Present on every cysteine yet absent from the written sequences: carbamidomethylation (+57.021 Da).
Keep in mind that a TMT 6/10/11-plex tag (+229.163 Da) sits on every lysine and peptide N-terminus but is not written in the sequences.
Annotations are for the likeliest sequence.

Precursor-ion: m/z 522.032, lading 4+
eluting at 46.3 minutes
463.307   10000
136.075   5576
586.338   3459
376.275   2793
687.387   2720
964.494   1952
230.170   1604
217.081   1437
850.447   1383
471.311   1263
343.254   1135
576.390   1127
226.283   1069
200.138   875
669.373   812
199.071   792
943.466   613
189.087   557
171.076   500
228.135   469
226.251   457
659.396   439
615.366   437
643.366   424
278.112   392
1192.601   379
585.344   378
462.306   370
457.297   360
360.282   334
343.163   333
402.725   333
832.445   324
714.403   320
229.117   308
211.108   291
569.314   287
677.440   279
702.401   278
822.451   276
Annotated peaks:
  136.075 imm(Y)
  189.087 int. DT-CO
  199.071 int. DT-H2O
  200.138 int. NL-CO
  217.081 int. DT
  228.135 int. NL
  229.117 int. LD
  230.170 whole tag
  278.112 int. YN
  343.163 int. NLD
  343.254 b1
  376.275 y1
  463.307 y2
  471.311 b2
  569.314 b3-NH3
  576.390 y3
  586.338 b3
  669.373 b4-H2O
  677.440 y4
  687.387 b4
  822.451 a5
  832.445 b5-H2O
  850.447 b5
  964.494 b6
  1192.601 b8
First choice: LQDTYNLDTDTISK
Estimated confidence: firm, 99%
PTMs: only the fixed ones
Molecular formula: C85[13C]8H151N19[15N]2O32
Calculated mass: 2084.1043 Da
Share of listed intensity explained: 86%
Bond coverage: 11 of 13
Organism: Homo sapiens

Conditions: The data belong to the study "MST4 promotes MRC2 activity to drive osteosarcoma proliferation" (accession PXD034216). Sampled organism(s): Homo sapiens. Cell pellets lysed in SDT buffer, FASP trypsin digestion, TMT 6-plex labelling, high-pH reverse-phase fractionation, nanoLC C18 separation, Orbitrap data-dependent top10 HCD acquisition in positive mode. Sample details: strain: SaOS-2; material: osteosarcoma cells; tmt mix: MST4 overexpression and empty vector control, three replicates each. The proteins were cleaved with trypsin. MS/MS on Orbitrap Fusion, fragmentation by HCD.